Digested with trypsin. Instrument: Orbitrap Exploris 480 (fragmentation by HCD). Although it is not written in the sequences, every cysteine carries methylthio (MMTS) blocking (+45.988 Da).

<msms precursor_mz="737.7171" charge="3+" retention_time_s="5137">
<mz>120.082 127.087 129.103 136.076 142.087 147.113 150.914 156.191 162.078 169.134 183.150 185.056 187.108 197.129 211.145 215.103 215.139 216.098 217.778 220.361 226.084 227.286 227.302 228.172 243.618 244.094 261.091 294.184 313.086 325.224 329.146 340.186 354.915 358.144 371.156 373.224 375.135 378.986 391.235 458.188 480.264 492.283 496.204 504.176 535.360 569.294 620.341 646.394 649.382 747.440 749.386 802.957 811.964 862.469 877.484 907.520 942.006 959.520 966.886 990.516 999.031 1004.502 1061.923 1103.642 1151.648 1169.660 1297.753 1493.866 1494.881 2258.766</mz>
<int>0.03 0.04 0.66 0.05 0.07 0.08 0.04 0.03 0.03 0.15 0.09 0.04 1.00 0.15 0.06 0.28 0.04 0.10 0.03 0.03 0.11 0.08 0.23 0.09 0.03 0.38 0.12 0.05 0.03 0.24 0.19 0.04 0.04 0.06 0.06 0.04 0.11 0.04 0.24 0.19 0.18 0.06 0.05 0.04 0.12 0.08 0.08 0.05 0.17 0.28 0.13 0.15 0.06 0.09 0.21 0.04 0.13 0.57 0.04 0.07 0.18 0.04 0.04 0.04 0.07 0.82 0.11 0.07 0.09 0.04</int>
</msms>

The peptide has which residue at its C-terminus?
The residue is lysine (K).

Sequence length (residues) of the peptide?
19 residues in total.

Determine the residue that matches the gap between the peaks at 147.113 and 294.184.
The observed gap, 147.071, agrees with the residue mass of phenylalanine (F), 147.068.

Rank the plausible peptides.
DVNEMEPVKPLPLEQTPFK, 0.99

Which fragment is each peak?
147.113 y1, 294.184 y2, 391.235 y3, 492.283 y4, 620.341 y5, 749.386 y6, 862.469 y7, 959.520 y8, 480.264 y8^2, 1169.660 y10, 1297.753 y11, 649.382 y11^2, 1493.866 y13, 747.440 y13^2, 811.964 y14^2, 877.484 y15^2, 942.006 y16^2, 999.031 y17^2, 215.103 b2, 329.146 b3, 458.188 b4, 129.103 y1-H2O, 373.224 y3-H2O, 1151.648 y10-H2O, 802.957 y14-H2O^2, 990.516 y17-NH3^2, 187.108 a2, 169.134 int PV-CO, 183.150 int PL-CO, 197.129 int PV, 211.145 int PL, 216.098 int NE-CO, 226.084 int NE-H2O, 228.172 int VK, 244.094 int NE, 261.091 int EM, 325.224 int PVK, 340.186 int PLE, 358.144 int MEP, 375.135 int NEM, 504.176 int NEME, 535.360 int PVKPL, 569.294 int PLEQT, 120.082 Imm-F, 1494.881 y13 isotope

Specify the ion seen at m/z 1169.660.
Peak m/z 1169.660 -> y10: the last 10 residues (PLPLEQTPFK), charge 1+.